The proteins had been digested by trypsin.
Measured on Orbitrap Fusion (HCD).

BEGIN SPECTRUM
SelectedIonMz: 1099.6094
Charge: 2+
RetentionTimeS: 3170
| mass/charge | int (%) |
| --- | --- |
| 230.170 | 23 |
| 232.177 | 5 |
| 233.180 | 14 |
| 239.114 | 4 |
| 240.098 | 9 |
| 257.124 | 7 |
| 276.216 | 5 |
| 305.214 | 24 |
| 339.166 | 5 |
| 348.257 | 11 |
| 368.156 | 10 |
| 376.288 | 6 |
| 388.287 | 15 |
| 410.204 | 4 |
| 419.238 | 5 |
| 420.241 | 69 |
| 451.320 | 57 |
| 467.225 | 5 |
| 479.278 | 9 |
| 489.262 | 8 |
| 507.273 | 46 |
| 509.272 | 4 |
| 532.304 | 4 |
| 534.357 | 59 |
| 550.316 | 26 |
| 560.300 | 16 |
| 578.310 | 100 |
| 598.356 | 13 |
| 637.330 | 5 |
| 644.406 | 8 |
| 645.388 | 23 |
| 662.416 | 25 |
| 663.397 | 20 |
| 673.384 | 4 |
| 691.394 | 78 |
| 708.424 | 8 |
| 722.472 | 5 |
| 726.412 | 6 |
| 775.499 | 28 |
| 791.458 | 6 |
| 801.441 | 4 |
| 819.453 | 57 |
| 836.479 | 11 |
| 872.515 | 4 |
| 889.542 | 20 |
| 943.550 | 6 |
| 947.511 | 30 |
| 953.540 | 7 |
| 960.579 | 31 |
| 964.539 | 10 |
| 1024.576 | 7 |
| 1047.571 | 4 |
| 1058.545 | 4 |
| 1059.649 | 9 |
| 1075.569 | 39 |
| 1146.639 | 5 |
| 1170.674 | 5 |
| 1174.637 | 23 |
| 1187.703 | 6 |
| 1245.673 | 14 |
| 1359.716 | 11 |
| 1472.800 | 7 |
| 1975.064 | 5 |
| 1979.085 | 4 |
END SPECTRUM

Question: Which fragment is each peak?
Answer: internal-QQ at 257.124, whole tag at 305.214, b1 at 420.241, y1 at 451.320, a2 at 479.278, b2-H2O at 489.262, b2 at 507.273, y2-CH4SO at 534.357, a3 at 550.316, b3-H2O at 560.300, b3 at 578.310, y2 at 598.356, y3-CH4SO at 662.416, a4 at 663.397, b4-H2O at 673.384, b4 at 691.394, y3 at 726.412, y4-CH4SO at 775.499, a5 at 791.458, b5-H2O at 801.441, b5 at 819.453, y5-CH4SO at 889.542, b6 at 947.511, y5 at 953.540, y6-CH4SO at 960.579, y6 at 1024.576, a7 at 1047.571, b7-NH3 at 1058.545, y7-CH4SO at 1059.649, b7 at 1075.569, a8 at 1146.639, b8 at 1174.637, y8-CH4SO at 1187.703, b9 at 1245.673, b10 at 1359.716, b11 at 1472.800

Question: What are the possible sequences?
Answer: [+304.2071]-DSAIQQQVANLQM[+15.9949]K[+304.2071] (high, 99%)